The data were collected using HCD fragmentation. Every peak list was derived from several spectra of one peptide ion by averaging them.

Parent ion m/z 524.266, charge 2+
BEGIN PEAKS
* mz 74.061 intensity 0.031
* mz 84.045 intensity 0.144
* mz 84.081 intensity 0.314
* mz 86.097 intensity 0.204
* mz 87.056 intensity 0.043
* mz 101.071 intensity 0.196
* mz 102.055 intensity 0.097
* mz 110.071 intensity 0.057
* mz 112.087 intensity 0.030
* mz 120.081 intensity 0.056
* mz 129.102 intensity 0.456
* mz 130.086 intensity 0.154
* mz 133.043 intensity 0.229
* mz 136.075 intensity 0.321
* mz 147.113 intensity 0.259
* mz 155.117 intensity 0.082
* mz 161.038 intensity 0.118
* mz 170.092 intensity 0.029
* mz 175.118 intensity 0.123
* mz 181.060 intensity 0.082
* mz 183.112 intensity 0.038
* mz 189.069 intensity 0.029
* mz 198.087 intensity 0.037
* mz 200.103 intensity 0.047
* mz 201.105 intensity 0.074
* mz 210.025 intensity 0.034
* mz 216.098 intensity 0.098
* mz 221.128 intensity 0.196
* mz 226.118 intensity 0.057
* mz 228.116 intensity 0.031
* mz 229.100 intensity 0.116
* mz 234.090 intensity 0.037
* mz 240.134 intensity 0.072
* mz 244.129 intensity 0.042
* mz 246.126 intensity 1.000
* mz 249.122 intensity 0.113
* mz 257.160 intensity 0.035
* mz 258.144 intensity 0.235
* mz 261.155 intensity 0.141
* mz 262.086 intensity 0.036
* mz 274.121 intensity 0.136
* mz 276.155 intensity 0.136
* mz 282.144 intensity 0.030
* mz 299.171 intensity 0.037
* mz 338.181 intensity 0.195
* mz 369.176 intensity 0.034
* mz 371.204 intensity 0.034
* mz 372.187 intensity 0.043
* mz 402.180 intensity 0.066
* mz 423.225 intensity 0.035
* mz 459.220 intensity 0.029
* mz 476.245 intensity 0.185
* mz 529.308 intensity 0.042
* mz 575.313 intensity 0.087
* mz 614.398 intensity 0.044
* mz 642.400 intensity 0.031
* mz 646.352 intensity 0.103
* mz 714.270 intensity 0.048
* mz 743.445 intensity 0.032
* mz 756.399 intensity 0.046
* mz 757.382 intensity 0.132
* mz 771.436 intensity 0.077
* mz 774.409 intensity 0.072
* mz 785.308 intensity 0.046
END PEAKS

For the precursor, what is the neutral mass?
First m/z − 1.00728, then × 2: 1046.517 Da.

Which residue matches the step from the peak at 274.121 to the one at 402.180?
Subtraction gives 128.059, which matches the residue mass of glutamine (Q) (128.059).

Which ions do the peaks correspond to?
84.05,imm. Q-NH3
84.08,imm. K-NH3
86.10,imm. L/I
87.06,imm. N
101.07,imm. Q
129.10,y1-H2O
130.09,y1-NH3
133.04,a1
147.11,y1
198.09,internal SQ-H2O
200.10,internal QA
216.10,internal SQ
240.13,internal AVS-H2O
244.13,y2-NH3
246.13,a2
258.14,internal AVS
261.16,y2
274.12,b2
299.17,internal QAV
371.20,y3-H2O
372.19,y3-NH3
402.18,b3
459.22,y4-NH3
476.25,y4
575.31,y5
646.35,y6
756.40,y7-H2O
757.38,y7-NH3
774.41,y7

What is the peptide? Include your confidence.
C(+57.02)IQAVSQNK 99%

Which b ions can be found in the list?
b2 and b3.